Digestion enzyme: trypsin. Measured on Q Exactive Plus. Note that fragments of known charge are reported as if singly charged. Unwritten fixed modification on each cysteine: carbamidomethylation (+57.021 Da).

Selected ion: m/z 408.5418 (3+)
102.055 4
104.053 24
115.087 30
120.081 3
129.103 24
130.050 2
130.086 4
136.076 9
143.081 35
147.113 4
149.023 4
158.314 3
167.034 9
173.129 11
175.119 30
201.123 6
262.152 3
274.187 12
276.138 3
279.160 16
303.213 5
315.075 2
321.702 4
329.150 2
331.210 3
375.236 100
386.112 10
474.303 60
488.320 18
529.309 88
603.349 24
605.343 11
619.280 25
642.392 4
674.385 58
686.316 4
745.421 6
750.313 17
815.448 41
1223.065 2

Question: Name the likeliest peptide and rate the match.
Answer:
  M[+15.9949]KVDEMVTVR (99%)

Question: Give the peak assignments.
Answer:
102.055,immonium E
104.053,immonium M
175.119,y1
274.187,y2
276.138,b2
375.236,y3
474.303,y4
605.343,y5
619.280,b5
686.316,b6-CH4SO
750.313,b6

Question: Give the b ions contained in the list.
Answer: b2, b5 and b6.